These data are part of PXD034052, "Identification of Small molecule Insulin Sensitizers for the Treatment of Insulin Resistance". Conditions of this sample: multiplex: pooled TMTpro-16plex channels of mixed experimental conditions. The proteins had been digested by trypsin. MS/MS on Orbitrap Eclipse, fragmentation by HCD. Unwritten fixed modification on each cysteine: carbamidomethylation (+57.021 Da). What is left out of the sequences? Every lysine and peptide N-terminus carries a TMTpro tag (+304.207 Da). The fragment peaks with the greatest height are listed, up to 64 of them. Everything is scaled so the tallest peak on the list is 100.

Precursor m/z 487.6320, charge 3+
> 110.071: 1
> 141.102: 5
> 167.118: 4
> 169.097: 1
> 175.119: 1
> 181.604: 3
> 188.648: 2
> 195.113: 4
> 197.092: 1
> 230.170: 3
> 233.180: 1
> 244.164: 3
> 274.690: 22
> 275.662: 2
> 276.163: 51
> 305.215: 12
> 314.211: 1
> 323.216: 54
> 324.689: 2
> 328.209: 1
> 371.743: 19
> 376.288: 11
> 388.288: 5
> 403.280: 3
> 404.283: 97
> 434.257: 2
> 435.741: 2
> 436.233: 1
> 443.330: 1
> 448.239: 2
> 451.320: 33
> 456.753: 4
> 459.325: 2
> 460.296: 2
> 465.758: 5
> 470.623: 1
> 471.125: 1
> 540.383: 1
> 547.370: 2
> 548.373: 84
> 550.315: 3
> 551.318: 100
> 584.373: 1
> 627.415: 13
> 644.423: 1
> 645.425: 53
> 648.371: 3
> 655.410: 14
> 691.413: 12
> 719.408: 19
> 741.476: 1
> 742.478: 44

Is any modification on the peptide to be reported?
Yes, as follows: oxidation on M2.

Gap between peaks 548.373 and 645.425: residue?
The observed gap, 97.052, agrees with the residue mass of proline (P), 97.053.

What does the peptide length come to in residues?
8 residues long.

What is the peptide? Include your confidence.
VM(+15.99)PAPPPK (0.99)

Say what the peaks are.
{"451.320": "y_1", "548.373": "y_2", "274.690": "y_2(2+)", "645.425": "y_3", "323.216": "y_3(2+)", "742.478": "y_4", "371.743": "y_4(2+)", "404.283": "b_1", "551.318": "b_2", "648.371": "b_3", "719.408": "b_4", "627.415": "y_3-H2O", "584.373": "b_3-CH4SO", "655.410": "b_4-CH4SO", "376.288": "a_1", "691.413": "a_4", "141.102": "int(PA-CO)", "167.118": "int(PP-CO)", "169.097": "int(PA)", "195.113": "int(PP)", "305.215": "tag ion"}

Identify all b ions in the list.
b1, b2, b3 and b4.

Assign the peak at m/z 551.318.
The m/z 551.318 peak is b_2, meaning the first 2 residues (VM), charge 1+.